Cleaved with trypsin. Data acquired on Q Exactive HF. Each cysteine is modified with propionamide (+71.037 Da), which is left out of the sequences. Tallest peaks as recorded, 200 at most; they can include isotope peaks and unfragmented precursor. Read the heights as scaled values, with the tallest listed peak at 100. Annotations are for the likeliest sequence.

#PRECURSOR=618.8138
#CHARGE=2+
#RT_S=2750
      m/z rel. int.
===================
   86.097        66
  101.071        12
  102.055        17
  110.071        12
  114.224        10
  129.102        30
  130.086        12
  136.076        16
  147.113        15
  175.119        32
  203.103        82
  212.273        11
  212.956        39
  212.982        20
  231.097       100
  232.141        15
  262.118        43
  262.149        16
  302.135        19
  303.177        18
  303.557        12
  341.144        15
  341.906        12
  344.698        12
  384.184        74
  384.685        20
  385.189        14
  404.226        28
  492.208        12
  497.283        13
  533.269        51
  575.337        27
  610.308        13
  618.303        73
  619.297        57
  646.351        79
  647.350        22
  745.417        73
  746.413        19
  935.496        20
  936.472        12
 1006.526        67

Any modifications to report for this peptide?
Yes, this peptide has oxidation to kynurenine on W4.

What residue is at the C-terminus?
Residue: arginine (R).

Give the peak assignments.
y1+ at 175.119; y2+ at 232.141; y3+ at 303.177; y4+ at 404.226; y5+ at 533.269; y6+ at 646.351; y7+ at 745.417; y8+ at 935.496; y9+ at 1006.526; b2+ at 231.097; b3+ at 302.135; b4+ at 492.208; a2+ at 203.103; p-NH3++ at 610.308; internal-AW[Trp->Kynurenin] at 262.118; Imm-L/I at 86.097; Imm-E at 102.055; y6+ iso1 at 647.350

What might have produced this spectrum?
TEAW[Trp->Kynurenin]VLETAGR, probability 90%

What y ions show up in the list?
y1, y2, y3, y4, y5, y6, y7, y8 and y9.

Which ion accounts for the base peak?
The signal at m/z 231.097 is annotated b2+: the first 2 residues (TE), charge 1+.

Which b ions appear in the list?
b2, b3 and b4.

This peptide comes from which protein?
Secernin-2 (SCRN2, F1N3R0), residues 167 to 177.